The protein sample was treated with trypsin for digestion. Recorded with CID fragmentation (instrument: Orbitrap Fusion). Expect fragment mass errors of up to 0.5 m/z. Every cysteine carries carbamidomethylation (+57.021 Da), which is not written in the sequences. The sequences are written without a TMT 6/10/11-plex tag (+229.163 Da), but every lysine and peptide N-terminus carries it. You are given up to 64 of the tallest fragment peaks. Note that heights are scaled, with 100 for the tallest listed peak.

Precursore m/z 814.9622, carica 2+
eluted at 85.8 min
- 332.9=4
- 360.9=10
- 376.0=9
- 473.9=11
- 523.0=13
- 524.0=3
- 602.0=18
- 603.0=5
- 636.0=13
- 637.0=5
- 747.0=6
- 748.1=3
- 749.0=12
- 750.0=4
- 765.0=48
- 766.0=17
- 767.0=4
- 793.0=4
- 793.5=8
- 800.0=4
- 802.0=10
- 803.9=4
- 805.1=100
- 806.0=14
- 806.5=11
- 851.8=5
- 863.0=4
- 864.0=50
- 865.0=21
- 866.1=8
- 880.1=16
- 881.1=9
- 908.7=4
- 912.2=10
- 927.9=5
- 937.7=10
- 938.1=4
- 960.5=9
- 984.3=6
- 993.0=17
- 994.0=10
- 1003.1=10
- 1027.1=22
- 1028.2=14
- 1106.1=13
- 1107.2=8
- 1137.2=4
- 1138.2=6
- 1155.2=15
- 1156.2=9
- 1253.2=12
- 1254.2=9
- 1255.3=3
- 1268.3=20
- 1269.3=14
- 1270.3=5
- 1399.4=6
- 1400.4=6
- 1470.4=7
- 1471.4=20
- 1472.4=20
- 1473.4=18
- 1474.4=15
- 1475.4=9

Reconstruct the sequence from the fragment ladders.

The precursor m/z of 814.9622 at charge 2+ translates to a neutral mass of 1627.910 Da.

y fragments, read from the C-terminus, starting with one water and one proton (19.018):
y1 376.0: +357.0 = K(+229.16)
y2 523.0: +147.0 = F
y3 636.0: +113.0 = L/I
y4 765.0: +129.0 = E
y5 880.1: +115.1 = D
y6 1027.1: +147.0 = F
y7 1155.2: +128.1 = Q
y8 1268.3: +113.1 = L/I
MH+ exceeds the last y ion by 360.6, corresponding to M with the terminal +229.16

b-ion series, N-terminus onward, starting at 1.007 (a proton):
b1 360.9: +359.9 = M with the terminal +229.16
b2 473.9: +113.0 = L/I
b3 602.0: +128.1 = Q
b4 749.0: +147.0 = F
b5 864.0: +115.0 = D
b6 993.0: +129.0 = E
b7 1106.1: +113.1 = L/I
b8 1253.2: +147.1 = F
Subtract the last b ion from the whole peptide (MH+, less water): 357.7 = K(+229.16)

Answer: the peptide is MLQFDELFK, with calculated mass 1627.905 Da. Telling L from I takes more than these masses.

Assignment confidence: 99%
Peak annotations:
- 376.0: y1
- 523.0: y2
- 636.0: y3
- 765.0: y4
- 880.1: y5
- 1027.1: y6
- 1155.2: y7
- 1268.3: y8
- 360.9: b1
- 473.9: b2
- 602.0: b3
- 749.0: b4
- 864.0: b5
- 993.0: b6
- 1106.1: b7
- 1253.2: b8
- 747.0: y4-H2O
- 863.0: y5-NH3
- 1137.2: y7-H2O
- 1138.2: y7-NH3
- 332.9: a1
- 524.0: y2+i
- 603.0: b3+i
- 637.0: y3+i
- 750.0: b4+i
- 766.0: y4+i
- 865.0: b5+i
- 881.1: y5+i
- 994.0: b6+i
- 1028.2: y6+i
- 1107.2: b7+i
- 1156.2: y7+i
- 1254.2: b8+i
- 1269.3: y8+i